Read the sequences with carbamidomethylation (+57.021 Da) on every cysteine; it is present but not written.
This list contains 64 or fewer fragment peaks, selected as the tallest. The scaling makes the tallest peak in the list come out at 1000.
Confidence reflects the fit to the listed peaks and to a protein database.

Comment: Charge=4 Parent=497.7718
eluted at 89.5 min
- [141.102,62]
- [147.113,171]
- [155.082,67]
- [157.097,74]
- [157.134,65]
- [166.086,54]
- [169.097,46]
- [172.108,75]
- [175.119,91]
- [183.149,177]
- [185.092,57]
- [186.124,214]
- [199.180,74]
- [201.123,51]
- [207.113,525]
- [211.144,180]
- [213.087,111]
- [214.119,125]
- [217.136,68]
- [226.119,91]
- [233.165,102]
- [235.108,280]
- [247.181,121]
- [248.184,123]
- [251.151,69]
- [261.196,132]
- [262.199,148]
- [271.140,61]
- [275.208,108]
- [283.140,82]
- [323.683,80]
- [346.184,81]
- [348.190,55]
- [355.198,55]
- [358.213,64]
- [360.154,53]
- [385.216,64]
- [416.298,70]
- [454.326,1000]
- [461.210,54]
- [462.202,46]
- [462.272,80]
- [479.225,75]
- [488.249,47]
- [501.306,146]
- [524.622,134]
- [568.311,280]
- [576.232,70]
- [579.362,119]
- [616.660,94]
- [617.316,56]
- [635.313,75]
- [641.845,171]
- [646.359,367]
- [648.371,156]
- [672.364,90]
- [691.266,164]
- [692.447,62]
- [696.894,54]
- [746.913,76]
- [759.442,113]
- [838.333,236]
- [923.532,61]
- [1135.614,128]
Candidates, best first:
- NVGPQPLFPDFKFPEKK	0.99
Modifications: none
Formula: C96H142N22O24
Backbone bonds with an ion: 10 of 16
From protein: UBX domain-containing protein (NEMVEDRAFT_v1g236653, A7RUJ0)
Protein positions: 296-312
Taxon: Nematostella vectensis
Measured neutral mass: 1987.058 Da
Assignments: y1 = 147.113; a2 = 186.124; b2 = 214.119; b3 = 271.140; y2 = 275.208; int GPQ = 283.140; int PEK = 355.198; int PLF = 358.213; int FPD = 360.154; y7^2 = 462.272; b5-NH3 = 479.225; int PDFK = 488.249; y4 = 501.306; y9^2 = 568.311; y10^2 = 641.845; y5 = 648.371; y12^2 = 746.913; y6-NH3 = 759.442; y7 = 923.532; y9 = 1135.614

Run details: The sample under study is from Nematostella vectensis. Protease: trypsin. Instrument: Q Exactive, HCD.